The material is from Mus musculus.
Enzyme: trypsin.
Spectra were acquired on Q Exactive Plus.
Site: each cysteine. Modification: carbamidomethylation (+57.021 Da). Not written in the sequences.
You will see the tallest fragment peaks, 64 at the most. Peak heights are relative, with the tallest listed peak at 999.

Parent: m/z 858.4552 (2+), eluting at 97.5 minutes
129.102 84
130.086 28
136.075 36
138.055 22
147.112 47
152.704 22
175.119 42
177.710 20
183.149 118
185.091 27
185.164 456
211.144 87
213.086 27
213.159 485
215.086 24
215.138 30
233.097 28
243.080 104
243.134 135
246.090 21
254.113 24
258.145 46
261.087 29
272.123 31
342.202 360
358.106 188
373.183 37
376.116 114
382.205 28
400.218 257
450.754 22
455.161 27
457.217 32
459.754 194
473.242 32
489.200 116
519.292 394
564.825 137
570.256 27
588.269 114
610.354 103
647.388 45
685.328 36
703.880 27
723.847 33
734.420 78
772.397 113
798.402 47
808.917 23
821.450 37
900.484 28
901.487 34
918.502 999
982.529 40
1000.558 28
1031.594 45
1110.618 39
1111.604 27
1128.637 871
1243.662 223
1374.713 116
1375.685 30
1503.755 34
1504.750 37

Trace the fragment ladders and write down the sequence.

With a charge of 2+, the precursor at m/z 858.4552 amounts to 1714.896 Da as a neutral molecule.

y series, read from the C-terminus, starting from water plus a proton (19.018):
y1 147.112: +128.094 = K
y ion 519.292: +372.180 = an unresolved gap
y ion 647.388: +128.096 = K
y ion 734.420: +87.032 = S
y ion 821.450: +87.030 = S
y ion 918.502: +97.052 = P
y ion 1031.594: +113.092 = L/I
y ion 1128.637: +97.043 = P
y ion 1243.662: +115.025 = D
y ion 1374.713: +131.051 = M
y ion 1503.755: +129.042 = E
What is left from the last y ion to MH+: 212.15 = a gap, perhaps L/I + V

b ladder from the N-terminus, baseline proton = 1.007:
b2 213.159: +212.152 = a gap, perhaps L/I + V
b3 342.202: +129.043 = E
b4 473.242: +131.040 = M
b5 588.269: +115.027 = D
b6 685.328: +97.059 = P
b7 798.402: +113.074 = L/I

Combined: [gap 212.152]EMDPLPSSK[gap 372.180]K. These steps give only the mass of each gap. Leu and Ile weigh the same, so both are written L.

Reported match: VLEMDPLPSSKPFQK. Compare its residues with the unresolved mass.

212.152 Da is VL, whose residues add up to 212.152.
372.180 Da is PFQ, whose residues add up to 372.180.
The peptide's calculated mass is 1714.896 Da.

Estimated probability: 99%
Assignments:
y1-H2O	129.102
y1-NH3	130.086
y1	147.112
internal PL-CO	183.149
internal PS	185.091
a2	185.164
internal PL	211.144
internal DP	213.086
b2	213.159
internal LE-CO	215.138
internal EM-CO	233.097
internal EM-H2O	243.080
internal LE	243.134
internal PSS-H2O	254.113
y2-NH3	258.145
internal EM	261.087
internal PSS	272.123
b3	342.202
internal EMD-H2O	358.106
internal PFQ	373.183
internal EMD	376.116
internal PSSK	400.218
y8-H2O++	450.754
y8++	459.754
b4	473.242
internal LEMD	489.200
y4	519.292
y10++	564.825
b5-H2O	570.256
b5	588.269
internal PLPSSK	610.354
y5	647.388
b6	685.328
y6	734.420
b7	798.402
y14++	808.917
y7	821.450
y8-H2O	900.484
y8-NH3	901.487
y8	918.502
y9	1031.594
y10-H2O	1110.618
y10-NH3	1111.604
y10	1128.637
y11	1243.662
y12	1374.713
y13	1503.755
y13 isotope	1504.750